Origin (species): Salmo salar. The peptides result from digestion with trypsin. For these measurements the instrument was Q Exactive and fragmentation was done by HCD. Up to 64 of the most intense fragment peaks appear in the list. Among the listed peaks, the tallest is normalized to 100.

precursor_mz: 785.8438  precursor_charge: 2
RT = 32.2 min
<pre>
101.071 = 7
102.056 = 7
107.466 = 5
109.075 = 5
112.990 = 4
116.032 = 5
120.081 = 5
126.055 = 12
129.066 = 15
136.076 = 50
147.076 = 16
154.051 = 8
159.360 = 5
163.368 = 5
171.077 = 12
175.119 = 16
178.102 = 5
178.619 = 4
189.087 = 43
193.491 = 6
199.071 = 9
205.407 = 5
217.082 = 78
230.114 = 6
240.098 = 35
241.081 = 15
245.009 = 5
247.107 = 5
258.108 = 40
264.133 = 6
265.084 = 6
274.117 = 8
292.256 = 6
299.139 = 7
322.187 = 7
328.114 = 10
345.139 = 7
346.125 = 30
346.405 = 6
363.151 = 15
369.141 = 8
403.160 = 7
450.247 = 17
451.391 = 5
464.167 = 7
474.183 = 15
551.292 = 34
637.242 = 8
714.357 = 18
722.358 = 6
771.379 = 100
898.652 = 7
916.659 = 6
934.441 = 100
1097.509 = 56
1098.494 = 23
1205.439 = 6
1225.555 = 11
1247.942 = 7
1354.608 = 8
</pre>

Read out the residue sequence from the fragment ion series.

Taking the precursor at m/z 785.8438 with its charge of 2+, we get a neutral mass of 1569.673 Da.

y series (read from the C-terminus; start 19.018, water plus a proton):
y1 175.119: +156.101 = R
y2 322.187: +147.068 = F
y? 450.247: +128.060 = a gap that may be Q, or A + G (this step gives no order)
y? 551.292: +101.045 = T
y? 714.357: +163.065 = Y
y? 771.379: +57.022 = G
y? 934.441: +163.062 = Y
y? 1097.509: +163.068 = Y
y? 1225.555: +128.046 = Q
y? 1354.608: +129.053 = E
The gap from the last y ion to the whole peptide (MH+) is 216.07, which corresponds to a gap that may be D + T, or E + S (this step gives no order)

The b ladder begins at 1.007 (a proton) and is read from the N-terminus:
b2 217.082: +216.075 = a gap that may be D + T, or E + S (this step gives no order)
b3 346.125: +129.043 = E
b4 474.183: +128.058 = Q
b5 637.242: +163.059 = Y

Combined: [216.075 Da]EQYYGYT[128.060 Da]FR. These steps give only the mass of each gap.

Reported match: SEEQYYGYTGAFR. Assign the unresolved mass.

216.075: SE, 216.075 by calculation
128.060: GA, 128.059 by calculation
Whole peptide: calculated 1569.674 Da, measured 1569.673.

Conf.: 0.99
Labelled peaks: 101.071 -> imm. Q, 102.056 -> imm. E, 120.081 -> imm. F, 129.066 -> internal GA, 136.076 -> imm. Y, 175.119 -> y1+, 189.087 -> a2+, 199.071 -> b2-H2O+, 217.082 -> b2+, 230.114 -> internal TGA, 240.098 -> internal EQ-H2O, 258.108 -> internal EQ, 322.187 -> y2+, 328.114 -> b3-H2O+, 346.125 -> b3+, 450.247 -> y4+, 474.183 -> b4+, 551.292 -> y5+, 637.242 -> b5+, 714.357 -> y6+, 771.379 -> y7+, 934.441 -> y8+, 1097.509 -> y9+, 1225.555 -> y10+, 1354.608 -> y11+